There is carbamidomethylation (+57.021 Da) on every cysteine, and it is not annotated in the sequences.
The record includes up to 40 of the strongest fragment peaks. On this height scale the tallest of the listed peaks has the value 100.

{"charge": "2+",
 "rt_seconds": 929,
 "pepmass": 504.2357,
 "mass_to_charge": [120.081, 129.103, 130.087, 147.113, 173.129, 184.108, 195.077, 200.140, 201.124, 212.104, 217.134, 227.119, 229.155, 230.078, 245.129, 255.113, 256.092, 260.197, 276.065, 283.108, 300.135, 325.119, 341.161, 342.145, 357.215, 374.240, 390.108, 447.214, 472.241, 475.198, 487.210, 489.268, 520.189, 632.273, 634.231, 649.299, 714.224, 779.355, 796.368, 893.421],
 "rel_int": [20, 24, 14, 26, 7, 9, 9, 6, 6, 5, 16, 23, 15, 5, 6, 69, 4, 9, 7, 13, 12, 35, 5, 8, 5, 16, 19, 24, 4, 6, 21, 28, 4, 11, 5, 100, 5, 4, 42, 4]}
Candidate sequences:
1. NPFCDNLK (confident, 99%)
Modified residues: only the fixed ones | Chemical formula: C43H66N12O14S | Mass error: +2.6 ppm | Share of listed intensity explained: 65% | Backbone bonds with an ion: 7 of 7 | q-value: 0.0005
Peak identities:
147.113	y1
260.197	y2
374.240	y3
489.268	y4
649.299	y5
796.368	y6
893.421	y7
447.214	y7^2
212.104	b2
634.231	b5
129.103	y1-18
130.087	y1-17
357.215	y3-17
472.241	y4-17
632.273	y5-17
195.077	b2-17
341.161	b3-18
342.145	b3-17
184.108	a2
217.134	internal-PF-28
230.078	internal-DN
245.129	internal-PF
276.065	internal-CD
390.108	internal-CDN
520.189	internal-PFCD
120.081	immonium F

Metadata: The sample is from Arabidopsis thaliana. enzyme=trypsin. Fragmentation was carried out by HCD, with Q Exactive as the instrument.